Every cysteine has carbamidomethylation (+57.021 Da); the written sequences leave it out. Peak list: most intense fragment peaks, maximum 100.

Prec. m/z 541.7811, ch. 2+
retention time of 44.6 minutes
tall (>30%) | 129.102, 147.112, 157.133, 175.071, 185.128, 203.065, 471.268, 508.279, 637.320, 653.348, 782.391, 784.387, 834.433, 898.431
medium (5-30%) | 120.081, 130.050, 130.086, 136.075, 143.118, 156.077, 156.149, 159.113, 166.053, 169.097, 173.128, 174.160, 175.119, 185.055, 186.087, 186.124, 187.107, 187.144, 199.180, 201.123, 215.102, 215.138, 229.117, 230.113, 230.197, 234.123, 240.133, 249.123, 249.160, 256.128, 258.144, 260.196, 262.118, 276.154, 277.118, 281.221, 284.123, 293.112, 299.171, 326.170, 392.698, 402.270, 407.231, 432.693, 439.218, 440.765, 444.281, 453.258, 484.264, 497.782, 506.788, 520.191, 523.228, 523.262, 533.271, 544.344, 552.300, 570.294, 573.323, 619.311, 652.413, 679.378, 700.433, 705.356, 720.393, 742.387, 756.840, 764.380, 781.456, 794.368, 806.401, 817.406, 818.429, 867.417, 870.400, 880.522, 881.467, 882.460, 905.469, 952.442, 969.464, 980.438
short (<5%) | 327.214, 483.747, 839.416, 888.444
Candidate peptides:
1. LANFETM[+15.9949]IK (99%)
Modified residues: oxidation on M7
Error: -0.1 ppm
Backbone bonds with an ion: 8 of 8
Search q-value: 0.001
Neutral mass: 1081.548 Da
Assignments: 120.081 (immonium F); 129.102 (y1-H2O); 130.086 (y1-NH3); 147.112 (y1); 157.133 (a2); 185.128 (b2); 260.196 (y2); 299.171 (b3); 392.698 (y6++); 407.231 (y3); 444.281 (y4-CH4SO); 508.279 (y4); 533.271 (prec-NH3++); 573.323 (y5-CH4SO); 619.311 (y5-H2O); 637.320 (y5); 720.393 (y6-CH4SO); 784.387 (y6); 834.433 (y7-CH4SO); 898.431 (y7); 905.469 (y8-CH4SO); 952.442 (y8-NH3); 969.464 (y8)
Probably co-isolated: SLVEHIIAAK [z=2] - 201.123 (b2); 402.270 (y4); 652.413 (y6); 679.378 (b6); 781.456 (y7); 880.522 (y8)

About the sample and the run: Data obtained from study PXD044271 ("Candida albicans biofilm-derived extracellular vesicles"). Species sampled: Candida albicans. Recorded for this sample: strain: SC5314; material: biofilm-derived extracellular vesicles; medium: RPMI 1640 with HEPES; time: 48 h biofilm growth. The digesting enzyme was trypsin. Mass spectrometer: Q Exactive HF.